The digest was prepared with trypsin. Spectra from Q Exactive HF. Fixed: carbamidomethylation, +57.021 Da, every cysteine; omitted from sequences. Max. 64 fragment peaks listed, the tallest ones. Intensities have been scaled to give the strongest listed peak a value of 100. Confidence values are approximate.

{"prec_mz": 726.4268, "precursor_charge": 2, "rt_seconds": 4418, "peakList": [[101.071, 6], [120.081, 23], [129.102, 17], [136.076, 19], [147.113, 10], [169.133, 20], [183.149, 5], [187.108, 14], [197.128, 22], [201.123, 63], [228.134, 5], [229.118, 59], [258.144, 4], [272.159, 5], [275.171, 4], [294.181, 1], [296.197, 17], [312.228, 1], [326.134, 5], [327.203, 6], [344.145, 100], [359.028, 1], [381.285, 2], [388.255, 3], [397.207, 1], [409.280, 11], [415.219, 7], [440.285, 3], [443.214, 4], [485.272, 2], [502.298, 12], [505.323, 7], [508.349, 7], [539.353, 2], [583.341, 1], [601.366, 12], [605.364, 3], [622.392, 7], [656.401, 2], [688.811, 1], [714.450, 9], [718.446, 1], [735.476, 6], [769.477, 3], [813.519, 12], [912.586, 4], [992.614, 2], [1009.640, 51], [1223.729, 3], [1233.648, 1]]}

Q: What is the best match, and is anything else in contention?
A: DLDVPVVIVNLQK, 99%

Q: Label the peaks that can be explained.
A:
* 101.07 = immonium Q
* 129.10 = y1-H2O
* 147.11 = y1
* 169.13 = internal-VP-CO
* 197.13 = internal-VP
* 201.12 = a2
* 228.13 = internal-NL
* 229.12 = b2
* 258.14 = y2-NH3
* 275.17 = y2
* 296.20 = internal-VPV
* 312.23 = internal-VVI
* 326.13 = b3-H2O
* 327.20 = internal-IVN
* 344.15 = b3
* 388.26 = y3
* 409.28 = internal-PVVI
* 415.22 = a4
* 440.29 = internal-IVNL
* 443.21 = b4
* 485.27 = y4-NH3
* 502.30 = y4
* 505.32 = y9(2+)
* 508.35 = internal-PVVIV
* 601.37 = y5
* 622.39 = internal-PVVIVN
* 714.45 = y6
* 813.52 = y7
* 912.59 = y8
* 992.61 = y9-NH3
* 1009.64 = y9
* 1223.73 = y11

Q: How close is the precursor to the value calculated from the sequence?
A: Theoretical m/z 726.4270; mass error -0.3 ppm.

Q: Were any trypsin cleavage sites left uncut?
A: There are none.

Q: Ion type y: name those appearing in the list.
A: y1, y2, y3, y4, y5, y6, y7, y8, y9 and y11.

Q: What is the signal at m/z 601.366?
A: The ion at m/z 601.366 is y5, corresponding to the last 5 residues (VNLQK), charge 1+.